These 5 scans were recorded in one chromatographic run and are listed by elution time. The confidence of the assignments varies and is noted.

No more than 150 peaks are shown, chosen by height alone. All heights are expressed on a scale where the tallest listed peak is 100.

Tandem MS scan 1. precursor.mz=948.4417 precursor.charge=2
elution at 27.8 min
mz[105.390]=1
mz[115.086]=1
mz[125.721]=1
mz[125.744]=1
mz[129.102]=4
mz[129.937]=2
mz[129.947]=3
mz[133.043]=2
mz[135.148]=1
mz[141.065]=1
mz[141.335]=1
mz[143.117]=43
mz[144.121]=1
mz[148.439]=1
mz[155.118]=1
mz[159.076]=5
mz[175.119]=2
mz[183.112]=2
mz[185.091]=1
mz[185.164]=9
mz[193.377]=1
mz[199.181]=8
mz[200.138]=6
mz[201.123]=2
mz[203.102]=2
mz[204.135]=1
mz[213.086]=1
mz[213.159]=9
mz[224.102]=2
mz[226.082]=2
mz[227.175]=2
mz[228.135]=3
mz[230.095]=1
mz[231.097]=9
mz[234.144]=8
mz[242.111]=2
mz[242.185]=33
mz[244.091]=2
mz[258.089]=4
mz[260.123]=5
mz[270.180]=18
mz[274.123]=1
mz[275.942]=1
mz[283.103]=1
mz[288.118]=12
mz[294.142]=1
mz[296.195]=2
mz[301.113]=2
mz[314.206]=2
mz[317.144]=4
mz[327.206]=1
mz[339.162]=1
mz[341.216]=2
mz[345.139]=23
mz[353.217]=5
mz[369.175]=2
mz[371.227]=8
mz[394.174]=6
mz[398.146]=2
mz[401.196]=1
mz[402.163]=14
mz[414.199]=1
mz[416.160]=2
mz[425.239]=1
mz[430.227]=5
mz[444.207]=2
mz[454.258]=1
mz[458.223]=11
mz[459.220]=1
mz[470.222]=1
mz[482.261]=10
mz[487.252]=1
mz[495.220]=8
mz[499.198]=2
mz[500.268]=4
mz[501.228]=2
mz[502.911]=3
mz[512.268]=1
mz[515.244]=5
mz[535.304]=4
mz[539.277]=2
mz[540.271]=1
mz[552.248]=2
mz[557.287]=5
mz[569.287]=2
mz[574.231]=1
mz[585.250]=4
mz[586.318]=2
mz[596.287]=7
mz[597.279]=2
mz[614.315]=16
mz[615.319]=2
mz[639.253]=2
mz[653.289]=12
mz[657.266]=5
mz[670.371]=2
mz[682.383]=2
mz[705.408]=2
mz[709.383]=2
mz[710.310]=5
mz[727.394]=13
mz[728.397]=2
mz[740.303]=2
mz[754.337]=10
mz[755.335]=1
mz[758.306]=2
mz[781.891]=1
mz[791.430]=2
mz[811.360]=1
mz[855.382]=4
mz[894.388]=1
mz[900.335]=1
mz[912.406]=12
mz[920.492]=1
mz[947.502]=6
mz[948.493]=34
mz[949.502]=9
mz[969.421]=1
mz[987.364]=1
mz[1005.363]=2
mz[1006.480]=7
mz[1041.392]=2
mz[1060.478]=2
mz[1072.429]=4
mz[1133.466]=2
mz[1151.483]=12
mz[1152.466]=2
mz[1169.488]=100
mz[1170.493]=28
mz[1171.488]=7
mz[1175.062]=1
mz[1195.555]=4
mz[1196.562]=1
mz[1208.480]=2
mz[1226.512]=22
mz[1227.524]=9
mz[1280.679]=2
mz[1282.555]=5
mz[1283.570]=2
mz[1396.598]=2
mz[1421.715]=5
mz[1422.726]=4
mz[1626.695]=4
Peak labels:
y2 +SK: 234.144
y3 +C(+57.02): 394.174
y4 +T: 495.220
y6 +GT: 653.289
y7 +T: 754.337
y8 +T: 855.382
y9 +G: 912.406
y10 +C(+57.02): 1072.429
y11 +P: 1169.488
y11(2+): 585.250
y13 +NI: 1396.598
y15 +TE: 1626.695
b2 +(+57.02)-IV: 270.180
b3 +T: 371.227
b4 +E: 500.268
b5 +N: 614.315
b6 +I: 727.394
y1-H2O: 129.102
y9-H2O: 894.388
y11-H2O: 1151.483
y11-NH3: 1152.466
b3-H2O: 353.217
b4-H2O: 482.261
b5-NH3: 597.279
b6-H2O: 709.383
a1: 143.117
a2: 242.185
a5: 586.318
internal GT-H2O: 141.065
internal GT: 159.076
internal VT-H2O: 183.112
internal TT-H2O: 185.091
internal NI-CO: 200.138
internal VT: 201.123
internal TT: 203.102
internal TE-H2O: 213.086
internal EN-H2O: 226.082
internal NI: 228.135
internal PC(+57.02)-CO: 230.095
internal TE: 231.097
internal GTT-H2O: 242.111
internal EN: 244.091
internal PC(+57.02): 258.089
internal GTT: 260.123
internal GTTG: 317.144
internal TEN: 345.139
internal PC(+57.02)GT: 416.160
internal VTEN: 444.207
internal TENI: 458.223
immonium C(cam): 133.043
a1 iso1: 144.121
b5 iso1: 615.319
b6 iso1: 728.397
y7 iso1: 755.335
y11 iso1: 1170.493
y11 iso2: 1171.488
Assignment: (+57.02)-IVTENIPC(+57.02)GTTGTTC(+57.02)SK
Confidence: 0.70
Close rivals: -

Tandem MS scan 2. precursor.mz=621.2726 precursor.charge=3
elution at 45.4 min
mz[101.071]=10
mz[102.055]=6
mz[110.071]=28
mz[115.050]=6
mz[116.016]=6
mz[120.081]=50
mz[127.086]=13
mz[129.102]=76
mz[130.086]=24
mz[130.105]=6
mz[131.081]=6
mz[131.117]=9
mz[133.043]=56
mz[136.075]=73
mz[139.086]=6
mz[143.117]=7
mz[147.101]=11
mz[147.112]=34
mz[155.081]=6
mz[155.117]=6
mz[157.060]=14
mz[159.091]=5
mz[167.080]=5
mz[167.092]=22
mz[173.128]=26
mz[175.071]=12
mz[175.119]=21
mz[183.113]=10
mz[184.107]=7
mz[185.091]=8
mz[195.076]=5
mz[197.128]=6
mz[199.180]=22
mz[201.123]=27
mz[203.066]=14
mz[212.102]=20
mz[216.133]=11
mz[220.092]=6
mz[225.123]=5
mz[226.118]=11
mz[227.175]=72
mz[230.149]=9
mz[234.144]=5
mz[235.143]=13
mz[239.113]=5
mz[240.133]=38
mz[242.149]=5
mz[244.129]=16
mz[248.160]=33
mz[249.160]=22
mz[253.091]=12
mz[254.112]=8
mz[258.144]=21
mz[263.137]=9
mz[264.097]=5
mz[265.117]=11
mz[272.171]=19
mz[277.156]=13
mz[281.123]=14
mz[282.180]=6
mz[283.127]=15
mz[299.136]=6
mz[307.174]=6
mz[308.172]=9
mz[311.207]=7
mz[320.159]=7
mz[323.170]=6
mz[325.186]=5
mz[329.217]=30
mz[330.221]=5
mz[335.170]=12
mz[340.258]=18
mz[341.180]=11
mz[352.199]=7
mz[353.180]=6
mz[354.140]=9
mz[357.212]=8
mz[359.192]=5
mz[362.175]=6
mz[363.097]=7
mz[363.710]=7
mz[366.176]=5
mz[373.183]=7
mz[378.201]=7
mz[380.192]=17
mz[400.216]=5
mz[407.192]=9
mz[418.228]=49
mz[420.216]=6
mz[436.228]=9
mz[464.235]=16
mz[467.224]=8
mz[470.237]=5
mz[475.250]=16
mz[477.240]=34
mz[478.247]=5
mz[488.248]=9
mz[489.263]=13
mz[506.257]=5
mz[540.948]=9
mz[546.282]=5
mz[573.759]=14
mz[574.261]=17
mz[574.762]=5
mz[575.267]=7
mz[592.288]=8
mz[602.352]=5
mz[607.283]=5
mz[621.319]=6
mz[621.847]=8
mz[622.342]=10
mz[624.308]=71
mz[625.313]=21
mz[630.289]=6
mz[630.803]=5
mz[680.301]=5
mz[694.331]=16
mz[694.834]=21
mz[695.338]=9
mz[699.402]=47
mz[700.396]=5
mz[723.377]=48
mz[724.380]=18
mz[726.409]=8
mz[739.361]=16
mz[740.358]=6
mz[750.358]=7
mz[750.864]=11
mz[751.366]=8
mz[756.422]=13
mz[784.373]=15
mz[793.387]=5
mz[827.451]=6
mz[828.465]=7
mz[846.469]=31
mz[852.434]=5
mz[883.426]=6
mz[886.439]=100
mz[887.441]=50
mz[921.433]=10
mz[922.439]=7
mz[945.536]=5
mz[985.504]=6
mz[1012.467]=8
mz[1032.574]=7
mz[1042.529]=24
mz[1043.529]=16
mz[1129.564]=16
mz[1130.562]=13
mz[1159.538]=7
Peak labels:
y1 +K: 147.112
y2 +T: 248.160
y4 +SE: 464.235
y5 +Q: 592.288
y6 +F: 739.361
y7 +L: 852.434
y8 +C(+57.02): 1012.467
y9 +F: 1159.538
y12(2+) +PDK: 750.358
b2 +SD: 203.066
b3 +C(+57.02): 363.097
y1-H2O: 129.102
y1-NH3: 130.086
y2-H2O: 230.149
y3-H2O: 359.192
a2: 175.071
immonium Q: 101.071
immonium E: 102.055
immonium F: 120.081
immonium C(cam): 133.043
y1-H2O iso1: 130.105
y12(2+) iso1: 750.864
y12(2+) iso2: 751.366
Assignment: SDC(+57.02)PDKFC(+57.02)LFQSETK
Confidence: 0.90
Close rivals: -
Modified residues: carbamidomethylation on C3 and carbamidomethylation on C8
Theoretical neutral mass: 1860.8022 Da
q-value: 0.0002
Order taken from the database: S1-D2, P4-K6, S12-E13

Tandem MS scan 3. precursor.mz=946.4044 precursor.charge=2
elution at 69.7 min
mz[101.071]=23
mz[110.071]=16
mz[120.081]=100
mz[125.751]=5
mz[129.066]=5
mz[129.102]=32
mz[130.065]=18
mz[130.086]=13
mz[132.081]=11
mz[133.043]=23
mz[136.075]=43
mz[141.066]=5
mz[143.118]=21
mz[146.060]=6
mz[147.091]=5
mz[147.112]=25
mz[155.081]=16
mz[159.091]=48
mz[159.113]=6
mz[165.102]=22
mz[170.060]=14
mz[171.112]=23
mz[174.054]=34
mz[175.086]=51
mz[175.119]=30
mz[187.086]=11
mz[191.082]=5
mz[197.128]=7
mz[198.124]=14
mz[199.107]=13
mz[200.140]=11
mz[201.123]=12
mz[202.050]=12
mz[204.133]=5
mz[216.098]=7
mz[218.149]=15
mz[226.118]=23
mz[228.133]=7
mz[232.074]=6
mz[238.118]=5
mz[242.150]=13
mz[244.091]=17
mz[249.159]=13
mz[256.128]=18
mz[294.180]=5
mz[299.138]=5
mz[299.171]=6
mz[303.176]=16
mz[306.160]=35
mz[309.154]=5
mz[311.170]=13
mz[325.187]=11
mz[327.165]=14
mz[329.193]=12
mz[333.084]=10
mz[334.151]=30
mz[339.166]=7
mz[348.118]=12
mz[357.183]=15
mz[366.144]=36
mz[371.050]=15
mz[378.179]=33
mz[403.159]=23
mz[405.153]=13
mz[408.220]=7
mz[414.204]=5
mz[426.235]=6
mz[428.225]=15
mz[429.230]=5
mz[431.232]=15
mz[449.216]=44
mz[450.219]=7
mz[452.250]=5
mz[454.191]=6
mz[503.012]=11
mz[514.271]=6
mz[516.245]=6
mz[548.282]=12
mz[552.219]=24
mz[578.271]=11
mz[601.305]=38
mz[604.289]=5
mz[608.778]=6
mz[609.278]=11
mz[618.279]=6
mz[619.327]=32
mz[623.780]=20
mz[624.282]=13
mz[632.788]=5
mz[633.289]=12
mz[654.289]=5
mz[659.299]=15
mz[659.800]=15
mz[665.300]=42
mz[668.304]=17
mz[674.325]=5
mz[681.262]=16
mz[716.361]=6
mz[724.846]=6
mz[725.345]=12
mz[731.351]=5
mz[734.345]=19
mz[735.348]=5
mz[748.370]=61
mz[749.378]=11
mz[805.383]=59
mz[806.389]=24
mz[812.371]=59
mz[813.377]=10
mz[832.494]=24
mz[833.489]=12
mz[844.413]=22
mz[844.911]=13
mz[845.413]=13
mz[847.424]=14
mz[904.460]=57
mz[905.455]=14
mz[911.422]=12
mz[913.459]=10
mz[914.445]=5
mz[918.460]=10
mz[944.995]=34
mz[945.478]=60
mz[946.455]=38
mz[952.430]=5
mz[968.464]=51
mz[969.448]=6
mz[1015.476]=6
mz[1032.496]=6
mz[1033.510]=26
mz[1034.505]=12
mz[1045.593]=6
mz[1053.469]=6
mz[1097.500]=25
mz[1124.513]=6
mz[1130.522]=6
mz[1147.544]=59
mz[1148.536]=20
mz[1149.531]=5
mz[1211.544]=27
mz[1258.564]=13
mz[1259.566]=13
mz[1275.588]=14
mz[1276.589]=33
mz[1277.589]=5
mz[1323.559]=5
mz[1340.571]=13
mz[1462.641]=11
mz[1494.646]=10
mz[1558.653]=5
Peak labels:
y1 +R: 175.119
y2 +Q: 303.176
y3 +Q: 431.232
y4 +M(+15.99): 578.271
y5 +S: 665.300
y6 +F: 812.371
y7 +V: 911.422
y8 +G: 968.464
y9 +E: 1097.500
y10 +N: 1211.544
y11 +E: 1340.571
b2 +FW(+31.99): 366.144
b3 +W: 552.219
b4 +E: 681.262
y3-NH3: 414.204
y4-CH4SO: 514.271
y5-CH4SO: 601.305
y6-CH4SO: 748.370
y8-CH4SO: 904.460
y10-CH4SO: 1147.544
y11-CH4SO: 1276.589
y11-NH3: 1323.559
immonium Q: 101.071
immonium F: 120.081
immonium W: 159.091
y6-CH4SO iso1: 749.378
y6 iso1: 813.377
y8-CH4SO iso1: 905.455
y11-CH4SO iso1: 1277.589
Assignment: FW(+31.99)WENEGVFSM(+15.99)QQR
Confidence: 0.75
Close rivals: FWW(+31.99)ENEGVFSM(+15.99)QQR [0.15]
These differ only in where the modification sits.

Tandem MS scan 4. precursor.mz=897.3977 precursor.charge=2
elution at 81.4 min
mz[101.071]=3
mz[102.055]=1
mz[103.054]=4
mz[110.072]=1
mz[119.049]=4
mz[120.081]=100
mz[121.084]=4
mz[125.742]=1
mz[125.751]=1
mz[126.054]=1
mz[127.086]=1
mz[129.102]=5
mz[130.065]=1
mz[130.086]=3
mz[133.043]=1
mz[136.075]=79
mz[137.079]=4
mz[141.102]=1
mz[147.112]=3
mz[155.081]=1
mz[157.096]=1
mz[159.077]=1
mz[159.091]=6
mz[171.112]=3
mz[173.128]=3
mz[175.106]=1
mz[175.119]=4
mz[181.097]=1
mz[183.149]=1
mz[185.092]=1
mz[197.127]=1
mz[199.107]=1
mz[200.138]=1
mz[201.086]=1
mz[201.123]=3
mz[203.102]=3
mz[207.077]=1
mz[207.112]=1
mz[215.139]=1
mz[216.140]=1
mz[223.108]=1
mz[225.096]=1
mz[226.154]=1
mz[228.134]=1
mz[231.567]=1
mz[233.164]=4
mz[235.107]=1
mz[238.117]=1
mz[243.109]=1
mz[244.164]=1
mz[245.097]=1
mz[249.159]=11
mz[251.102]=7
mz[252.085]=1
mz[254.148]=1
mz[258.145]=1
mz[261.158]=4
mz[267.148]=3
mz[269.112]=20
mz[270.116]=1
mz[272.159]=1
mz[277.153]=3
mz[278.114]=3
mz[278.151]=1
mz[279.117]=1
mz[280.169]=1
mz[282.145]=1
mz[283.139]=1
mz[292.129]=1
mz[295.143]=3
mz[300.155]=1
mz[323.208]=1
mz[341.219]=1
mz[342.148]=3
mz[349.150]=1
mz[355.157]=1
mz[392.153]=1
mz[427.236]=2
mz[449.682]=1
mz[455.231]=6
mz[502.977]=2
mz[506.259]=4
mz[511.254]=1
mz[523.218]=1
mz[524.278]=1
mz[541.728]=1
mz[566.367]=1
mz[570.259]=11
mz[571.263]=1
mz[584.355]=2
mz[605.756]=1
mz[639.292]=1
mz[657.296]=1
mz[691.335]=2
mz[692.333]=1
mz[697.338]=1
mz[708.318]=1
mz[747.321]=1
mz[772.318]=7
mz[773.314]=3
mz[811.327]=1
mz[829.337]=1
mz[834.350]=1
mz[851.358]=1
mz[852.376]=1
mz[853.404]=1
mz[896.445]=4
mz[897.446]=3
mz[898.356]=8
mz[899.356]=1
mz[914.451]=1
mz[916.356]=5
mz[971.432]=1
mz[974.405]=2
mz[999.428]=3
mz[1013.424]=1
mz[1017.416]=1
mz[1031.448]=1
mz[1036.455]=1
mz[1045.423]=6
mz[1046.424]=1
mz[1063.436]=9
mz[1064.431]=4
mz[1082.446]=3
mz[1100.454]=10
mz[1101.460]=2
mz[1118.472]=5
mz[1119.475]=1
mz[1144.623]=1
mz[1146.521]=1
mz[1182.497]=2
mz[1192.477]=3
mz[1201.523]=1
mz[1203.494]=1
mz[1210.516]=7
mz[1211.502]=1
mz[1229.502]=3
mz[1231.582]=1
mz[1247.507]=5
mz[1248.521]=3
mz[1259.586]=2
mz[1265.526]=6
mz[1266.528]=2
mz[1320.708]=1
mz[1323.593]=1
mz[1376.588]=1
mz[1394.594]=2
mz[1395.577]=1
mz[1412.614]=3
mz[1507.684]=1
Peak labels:
y2 +YS: 269.112
b2 +TT: 203.102
b3 +P: 300.155
b9: 974.405
b10 +G: 1031.448
b11 +S: 1118.472
b12 +F: 1265.526
b13 +F: 1412.614
y2-H2O: 251.102
y4-H2O: 511.254
b2-H2O: 185.092
b3-H2O: 282.145
b10-H2O: 1013.424
b11-H2O: 1100.454
b12-H2O: 1247.507
b13-H2O: 1394.594
b14-H2O: 1507.684
a2: 175.106
a3: 272.159
internal TP-CO: 171.112
internal TP-H2O: 181.097
internal TP: 199.107
internal SF-CO: 207.112
internal FL-CO: 233.164
internal SF: 235.107
internal PM(+15.99): 245.097
internal LY-CO: 249.159
internal FL: 261.158
internal FF-CO: 267.148
internal LY: 277.153
internal GSF: 292.129
internal FF: 295.143
internal PPM(+15.99): 342.148
internal PPM(+15.99)L: 455.231
internal PPM(+15.99)LD: 570.259
immonium F: 120.081
immonium Y: 136.075
immonium F iso1: 121.084
immonium Y iso1: 137.079
y2 iso1: 270.116
internal PPM(+15.99)LD iso1: 571.263
b11-H2O iso1: 1101.460
b11 iso1: 1119.475
b12-H2O iso1: 1248.521
b12 iso1: 1266.528
Assignment: TTPPM(+15.99)LDSDGSFFLYS
Confidence: 0.85
Close rivals: -
Modified residues: oxidation on M5
Theoretical neutral mass: 1792.7866 Da
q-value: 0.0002
Order taken from the database: P4-D9, Y15-S16

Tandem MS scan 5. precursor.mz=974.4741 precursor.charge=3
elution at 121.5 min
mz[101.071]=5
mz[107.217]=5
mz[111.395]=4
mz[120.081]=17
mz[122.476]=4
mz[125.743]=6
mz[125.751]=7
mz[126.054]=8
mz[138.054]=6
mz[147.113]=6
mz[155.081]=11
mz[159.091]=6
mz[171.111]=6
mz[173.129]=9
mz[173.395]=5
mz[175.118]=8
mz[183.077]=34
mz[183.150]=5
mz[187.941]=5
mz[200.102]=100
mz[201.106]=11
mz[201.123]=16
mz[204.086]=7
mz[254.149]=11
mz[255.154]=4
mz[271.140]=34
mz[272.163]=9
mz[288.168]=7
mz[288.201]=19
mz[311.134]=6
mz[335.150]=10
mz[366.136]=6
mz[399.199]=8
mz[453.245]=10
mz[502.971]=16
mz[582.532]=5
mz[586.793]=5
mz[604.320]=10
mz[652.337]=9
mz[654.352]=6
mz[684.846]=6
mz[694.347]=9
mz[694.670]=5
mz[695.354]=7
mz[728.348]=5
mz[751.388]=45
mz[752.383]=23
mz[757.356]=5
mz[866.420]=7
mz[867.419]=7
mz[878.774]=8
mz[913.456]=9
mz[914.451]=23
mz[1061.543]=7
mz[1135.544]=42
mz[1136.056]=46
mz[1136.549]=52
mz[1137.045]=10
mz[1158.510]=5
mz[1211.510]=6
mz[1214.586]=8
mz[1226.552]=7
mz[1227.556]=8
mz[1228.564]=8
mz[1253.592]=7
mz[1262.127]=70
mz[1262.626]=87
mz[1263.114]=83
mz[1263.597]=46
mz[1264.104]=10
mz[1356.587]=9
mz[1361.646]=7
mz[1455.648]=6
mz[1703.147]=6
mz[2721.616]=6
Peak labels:
y1 +R: 175.118
y2 +C(+57.02): 335.150
y5 +GLV: 604.320
y6 +F: 751.388
y7 +D: 866.420
y10 +C(+57.02)SL: 1226.552
y20(2+): 1135.544
y23(2+) +PGV: 1262.127
y25(2+) +AQ: 1361.646
b2 +AQ: 200.102
b3 +A: 271.140
b4 +Q: 399.199
b7 +PGV: 652.337
y23-NH3(2+): 1253.592
b2-NH3: 183.077
internal PG: 155.081
internal LG: 171.111
internal SL-CO: 173.129
internal SL: 201.123
internal PGV: 254.149
immonium Q: 101.071
immonium F: 120.081
b2 iso1: 201.106
internal PGV iso1: 255.154
y7 iso1: 867.419
y10 iso1: 1227.556
y10 iso2: 1228.564
y23(2+) iso1: 1262.626
Assignment: AQAQPGVPLGELGQVVEC(+57.02)SLDFGLVC(+57.02)R and a sodium ion in place of a proton (+21.982 Da), position not fixed by the fragments
Confidence: 0.40
Close rivals: -

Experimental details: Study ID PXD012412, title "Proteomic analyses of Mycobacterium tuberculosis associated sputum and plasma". The study's record names Mycobacterium tuberculosis and Homo sapiens. Experimental condition: extract: FASP tryptic digest. Digestion: trypsin. Mass spectrometer: Q Exactive. Fragmentation method: HCD.